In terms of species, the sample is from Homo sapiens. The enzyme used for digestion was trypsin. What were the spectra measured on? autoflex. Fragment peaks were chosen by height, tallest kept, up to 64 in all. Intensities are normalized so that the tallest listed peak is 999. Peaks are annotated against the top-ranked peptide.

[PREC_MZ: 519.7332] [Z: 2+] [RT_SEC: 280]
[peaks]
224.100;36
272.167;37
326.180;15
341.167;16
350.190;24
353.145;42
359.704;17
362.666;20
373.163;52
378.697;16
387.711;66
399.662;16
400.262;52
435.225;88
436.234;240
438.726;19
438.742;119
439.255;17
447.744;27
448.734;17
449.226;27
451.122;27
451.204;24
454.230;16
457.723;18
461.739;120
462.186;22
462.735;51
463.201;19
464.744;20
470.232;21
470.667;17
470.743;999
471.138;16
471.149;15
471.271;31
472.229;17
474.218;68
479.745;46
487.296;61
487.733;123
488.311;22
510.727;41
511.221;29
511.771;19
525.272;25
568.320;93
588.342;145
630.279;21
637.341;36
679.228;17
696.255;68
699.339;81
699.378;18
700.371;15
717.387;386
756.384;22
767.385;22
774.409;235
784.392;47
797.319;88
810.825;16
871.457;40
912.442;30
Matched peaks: [(224.100, "b3-H3PO4"), (272.167, "y2"), (350.190, "y6-H2O 2+"), (353.145, "b4-H3PO4"), (378.697, "y7-H2O 2+"), (387.711, "y7 2+"), (400.262, "y3"), (436.234, "y8 2+"), (451.122, "b4"), (470.743, "parent-H3PO4 2+"), (487.296, "y4"), (510.727, "parent-H2O 2+"), (511.221, "parent-NH3 2+"), (588.342, "y5"), (699.378, "y6-H2O"), (700.371, "y6-NH3"), (717.387, "y6"), (774.409, "y7"), (871.457, "y8")]
Best match: S(ph)PGETSKPR
Chance of being right: 0.99
Modified residues: phosphorylation on S1
Calculated mass: 1037.4543 Da
Cleavages seen: 7 of 8
Source protein: NSFL1 cofactor p47 (NSFL1C, Q9UNZ2)
Position in protein: 140-148
Organism: Homo sapiens
Measured neutral mass: 1037.452 Da
Residues whose order the peaks leave open: P8-R9